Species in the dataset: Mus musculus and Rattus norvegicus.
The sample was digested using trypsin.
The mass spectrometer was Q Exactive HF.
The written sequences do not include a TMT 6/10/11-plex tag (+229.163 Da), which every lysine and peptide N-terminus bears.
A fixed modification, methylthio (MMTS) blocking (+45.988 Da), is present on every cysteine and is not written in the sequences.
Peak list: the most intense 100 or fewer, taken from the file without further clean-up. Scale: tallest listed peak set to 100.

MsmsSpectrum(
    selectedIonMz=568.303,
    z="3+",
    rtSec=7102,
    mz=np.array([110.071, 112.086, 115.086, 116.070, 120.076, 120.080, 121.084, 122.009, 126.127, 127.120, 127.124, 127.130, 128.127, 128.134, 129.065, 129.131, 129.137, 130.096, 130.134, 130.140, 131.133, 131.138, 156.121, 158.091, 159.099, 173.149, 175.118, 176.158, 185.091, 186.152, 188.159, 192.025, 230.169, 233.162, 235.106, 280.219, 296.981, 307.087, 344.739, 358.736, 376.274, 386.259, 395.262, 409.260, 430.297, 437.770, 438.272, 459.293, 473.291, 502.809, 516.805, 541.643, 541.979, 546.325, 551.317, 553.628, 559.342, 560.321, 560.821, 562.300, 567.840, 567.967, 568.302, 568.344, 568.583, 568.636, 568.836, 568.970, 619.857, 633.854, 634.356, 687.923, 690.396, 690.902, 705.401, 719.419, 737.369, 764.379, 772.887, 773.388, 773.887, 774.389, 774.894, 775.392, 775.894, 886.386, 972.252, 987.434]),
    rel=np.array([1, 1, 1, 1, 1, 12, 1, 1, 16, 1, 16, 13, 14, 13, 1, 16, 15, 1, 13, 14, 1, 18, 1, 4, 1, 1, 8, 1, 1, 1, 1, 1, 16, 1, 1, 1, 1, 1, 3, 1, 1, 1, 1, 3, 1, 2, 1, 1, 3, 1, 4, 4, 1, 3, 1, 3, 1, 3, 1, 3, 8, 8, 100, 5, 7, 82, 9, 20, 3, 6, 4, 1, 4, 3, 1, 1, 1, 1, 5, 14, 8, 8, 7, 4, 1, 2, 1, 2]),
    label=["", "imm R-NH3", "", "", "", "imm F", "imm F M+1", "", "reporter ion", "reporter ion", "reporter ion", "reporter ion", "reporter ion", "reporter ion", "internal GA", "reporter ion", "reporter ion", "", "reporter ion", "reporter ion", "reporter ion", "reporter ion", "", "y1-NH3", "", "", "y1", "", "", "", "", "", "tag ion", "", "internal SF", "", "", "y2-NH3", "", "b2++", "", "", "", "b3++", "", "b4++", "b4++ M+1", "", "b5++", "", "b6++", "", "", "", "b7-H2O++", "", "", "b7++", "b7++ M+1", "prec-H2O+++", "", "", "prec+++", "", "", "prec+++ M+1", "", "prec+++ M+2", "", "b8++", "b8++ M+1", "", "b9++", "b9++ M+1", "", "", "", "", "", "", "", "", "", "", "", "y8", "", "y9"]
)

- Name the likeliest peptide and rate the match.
  #1 KETGASSFLCR (confidence 99%)